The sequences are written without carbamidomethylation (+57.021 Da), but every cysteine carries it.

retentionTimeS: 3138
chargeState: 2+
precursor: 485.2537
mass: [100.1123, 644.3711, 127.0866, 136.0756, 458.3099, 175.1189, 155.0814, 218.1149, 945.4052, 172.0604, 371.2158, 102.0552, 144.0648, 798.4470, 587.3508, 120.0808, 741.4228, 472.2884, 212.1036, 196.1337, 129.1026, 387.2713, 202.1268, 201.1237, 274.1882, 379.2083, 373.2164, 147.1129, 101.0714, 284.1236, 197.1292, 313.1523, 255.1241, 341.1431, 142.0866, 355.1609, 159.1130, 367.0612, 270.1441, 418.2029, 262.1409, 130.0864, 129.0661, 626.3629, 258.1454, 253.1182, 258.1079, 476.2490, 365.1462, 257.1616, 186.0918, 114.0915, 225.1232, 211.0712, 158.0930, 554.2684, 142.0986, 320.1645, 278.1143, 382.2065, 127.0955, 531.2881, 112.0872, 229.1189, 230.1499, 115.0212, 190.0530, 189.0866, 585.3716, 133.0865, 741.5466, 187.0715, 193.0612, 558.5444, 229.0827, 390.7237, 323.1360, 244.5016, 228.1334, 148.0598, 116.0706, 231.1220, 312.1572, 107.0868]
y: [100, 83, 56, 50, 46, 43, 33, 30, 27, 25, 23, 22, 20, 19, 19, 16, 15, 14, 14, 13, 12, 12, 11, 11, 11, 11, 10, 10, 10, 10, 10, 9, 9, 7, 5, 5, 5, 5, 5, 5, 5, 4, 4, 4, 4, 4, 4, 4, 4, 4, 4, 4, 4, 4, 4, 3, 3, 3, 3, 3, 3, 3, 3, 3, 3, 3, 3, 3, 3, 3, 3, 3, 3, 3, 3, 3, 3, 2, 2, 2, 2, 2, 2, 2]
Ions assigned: 102.06 = imm(E) | 112.09 = imm(R-17) | 144.06 = a1 | 158.09 = y1-17 | 172.06 = b1 | 175.12 = y1 | 211.07 = b2-18 | 212.10 = GPG internal | 229.08 = b2 | 257.16 = y2-17 | 258.11 = GEA internal | 274.19 = y2 | 284.12 = PGE internal | 341.14 = GPGE internal | 355.16 = PGEA internal | 365.15 = b4-18 | 371.22 = y7(2+) | 387.27 = y3 | 390.72 = y8-18(2+) | 458.31 = y4 | 476.25 = precursor-18(2+) | 587.35 = y5 | 626.36 = y6-18 | 644.37 = y6 | 741.42 = y7 | 798.45 = y8
Hits:
* [Acetyl]-EGPGEAIVR, probability 0.99
Elemental formula: C41H68N12O15
Calculated monoisotopic mass: 968.4927 Da
Mass error: +0.1 ppm
Intensity explained: 42%
Bonds covered: 8 of 8
Protein's organism: Homo sapiens
Order not shown by the fragments: none

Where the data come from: Species sampled: Homo sapiens. Sample conditions: run type: fraction series; material: post-mortem brain tissue; clinical group: dementia; fraction: ERLIC fraction 10. Proteins were subjected to digestion with trypsin. For these spectra the fragmentation method was HCD.